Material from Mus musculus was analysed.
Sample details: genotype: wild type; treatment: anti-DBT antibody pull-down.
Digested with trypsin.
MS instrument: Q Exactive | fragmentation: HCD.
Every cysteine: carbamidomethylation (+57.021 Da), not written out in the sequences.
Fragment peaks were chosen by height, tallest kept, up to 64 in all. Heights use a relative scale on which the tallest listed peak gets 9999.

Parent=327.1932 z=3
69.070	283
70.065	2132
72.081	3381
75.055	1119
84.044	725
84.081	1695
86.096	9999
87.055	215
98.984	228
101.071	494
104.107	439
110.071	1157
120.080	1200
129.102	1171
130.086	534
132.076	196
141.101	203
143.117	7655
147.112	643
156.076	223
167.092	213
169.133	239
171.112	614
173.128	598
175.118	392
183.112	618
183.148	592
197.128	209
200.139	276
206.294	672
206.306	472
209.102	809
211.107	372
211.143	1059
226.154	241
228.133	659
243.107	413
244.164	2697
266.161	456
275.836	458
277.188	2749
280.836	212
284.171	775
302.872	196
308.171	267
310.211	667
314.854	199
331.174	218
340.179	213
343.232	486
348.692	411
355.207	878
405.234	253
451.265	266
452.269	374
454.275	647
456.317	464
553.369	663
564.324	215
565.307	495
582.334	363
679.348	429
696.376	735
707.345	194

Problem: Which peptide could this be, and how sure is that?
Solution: GILNQVAHK
How sure: almost certain

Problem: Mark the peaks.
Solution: immonium V (72.081); immonium Q-NH3 (84.044); immonium K-NH3 (84.081); immonium L/I (86.096); immonium N (87.055); immonium Q (101.071); immonium H (110.071); y1-H2O (129.102); y1-NH3 (130.086); a2 (143.117); y1 (147.112); b2 (171.112); int(LN-CO) (200.139); int(AH) (209.102); int(LN) (228.133); int(NQ) (243.107); y2-H2O (266.161); y2 (284.171); int(VAH) (308.171); y6-NH3²⁺ (340.179); y6²⁺ (348.692); y3 (355.207); y7²⁺ (405.234); y4 (454.275); y5-NH3 (565.307); y5 (582.334); y6-NH3 (679.348); y6 (696.376)